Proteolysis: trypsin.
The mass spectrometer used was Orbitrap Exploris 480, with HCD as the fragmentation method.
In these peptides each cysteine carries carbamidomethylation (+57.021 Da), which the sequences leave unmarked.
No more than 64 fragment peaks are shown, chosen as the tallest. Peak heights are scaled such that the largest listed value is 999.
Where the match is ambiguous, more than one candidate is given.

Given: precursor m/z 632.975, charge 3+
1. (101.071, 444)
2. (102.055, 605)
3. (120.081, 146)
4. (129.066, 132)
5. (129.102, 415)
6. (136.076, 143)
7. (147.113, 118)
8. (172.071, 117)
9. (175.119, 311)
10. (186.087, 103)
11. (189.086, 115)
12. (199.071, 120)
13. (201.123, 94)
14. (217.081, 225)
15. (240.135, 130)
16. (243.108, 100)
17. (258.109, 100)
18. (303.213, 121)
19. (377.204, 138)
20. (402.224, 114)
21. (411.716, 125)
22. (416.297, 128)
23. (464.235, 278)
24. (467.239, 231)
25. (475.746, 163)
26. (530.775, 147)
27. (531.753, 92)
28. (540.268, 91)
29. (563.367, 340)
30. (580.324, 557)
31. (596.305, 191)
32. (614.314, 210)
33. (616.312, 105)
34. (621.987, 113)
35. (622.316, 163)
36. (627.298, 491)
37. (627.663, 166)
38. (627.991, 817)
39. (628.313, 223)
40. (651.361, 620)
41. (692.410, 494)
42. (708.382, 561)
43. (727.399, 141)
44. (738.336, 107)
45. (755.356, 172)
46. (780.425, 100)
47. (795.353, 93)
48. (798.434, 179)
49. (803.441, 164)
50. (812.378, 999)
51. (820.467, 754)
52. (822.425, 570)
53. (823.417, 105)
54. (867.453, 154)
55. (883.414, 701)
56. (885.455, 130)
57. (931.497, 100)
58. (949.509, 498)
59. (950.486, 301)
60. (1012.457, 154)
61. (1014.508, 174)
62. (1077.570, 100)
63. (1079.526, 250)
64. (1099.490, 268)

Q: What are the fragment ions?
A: 147.113 y1 +K, 377.204 y3 +TE, 464.235 y4 +S, 627.298 y5 +Y, 755.356 y6 +Q, 812.378 y7 +G, 883.414 y8 +A, 1012.457 y9 +E, 1099.490 y10 +S, 614.314 b5, 727.399 b6 +I, 798.434 b7 +A, 1014.508 b9 +SE, 129.102 y1-H2O, 738.336 y6-NH3, 795.353 y7-NH3, 240.135 b2-H2O, 596.305 b5-H2O, 780.425 b7-H2O, 867.453 b8-H2O, 102.055 a1, 258.109 internal EAG, 101.071 immonium Q, 136.076 immonium Y

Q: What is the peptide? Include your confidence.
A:
1) EKLQDIASEAGQYSTEK (99%)

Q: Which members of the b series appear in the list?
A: b5, b6, b7 and b9.

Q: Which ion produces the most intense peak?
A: The ion y7 gives the peak at m/z 812.378; it corresponds to the last 7 residues (GQYSTEK), charge 1+.

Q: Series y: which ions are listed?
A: y1, y3, y4, y5, y6, y7, y8, y9 and y10.